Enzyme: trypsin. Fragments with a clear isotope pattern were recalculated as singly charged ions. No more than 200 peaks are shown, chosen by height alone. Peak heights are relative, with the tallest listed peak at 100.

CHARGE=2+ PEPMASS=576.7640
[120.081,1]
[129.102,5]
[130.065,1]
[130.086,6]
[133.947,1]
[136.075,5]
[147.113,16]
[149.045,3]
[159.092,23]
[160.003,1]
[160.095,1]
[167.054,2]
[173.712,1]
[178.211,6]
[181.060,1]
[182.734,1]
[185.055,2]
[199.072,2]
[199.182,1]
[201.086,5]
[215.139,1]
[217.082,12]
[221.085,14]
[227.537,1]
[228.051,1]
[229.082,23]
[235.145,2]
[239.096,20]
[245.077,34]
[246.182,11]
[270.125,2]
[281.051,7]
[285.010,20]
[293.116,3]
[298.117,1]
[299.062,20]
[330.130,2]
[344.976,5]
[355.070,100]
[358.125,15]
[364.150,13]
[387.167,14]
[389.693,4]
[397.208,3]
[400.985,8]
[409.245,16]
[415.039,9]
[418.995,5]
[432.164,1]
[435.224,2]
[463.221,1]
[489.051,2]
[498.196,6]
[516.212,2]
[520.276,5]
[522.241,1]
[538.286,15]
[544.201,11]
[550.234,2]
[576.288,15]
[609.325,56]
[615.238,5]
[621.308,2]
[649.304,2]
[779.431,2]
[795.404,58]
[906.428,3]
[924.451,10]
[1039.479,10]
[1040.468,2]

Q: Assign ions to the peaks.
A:
147.113: y1
246.182: y2
409.245: y3
538.286: y4
609.325: y5
795.404: y6
924.451: y7
1039.479: y8
229.082: b2
358.125: b3
544.201: b4
615.238: b5
129.102: y1-H2O
130.086: y1-NH3
520.276: y4-H2O
389.693: y6-NH3++
201.086: a2
330.130: a3
516.212: a4
217.082: internal DE-CO
245.077: internal DE
293.116: internal EY
364.150: internal AEY
387.167: internal EWA
463.221: internal AEYV
550.234: internal WAEY
136.075: imm Y
159.092: imm W
160.095: imm W M+1

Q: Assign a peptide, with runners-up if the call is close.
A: [Acetyl]-ADEWAEYVK, 99%

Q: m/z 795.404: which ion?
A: It is y6 at m/z 795.404: the last 6 residues (WAEYVK), charge 1+.

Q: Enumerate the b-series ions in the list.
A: b2, b3, b4 and b5.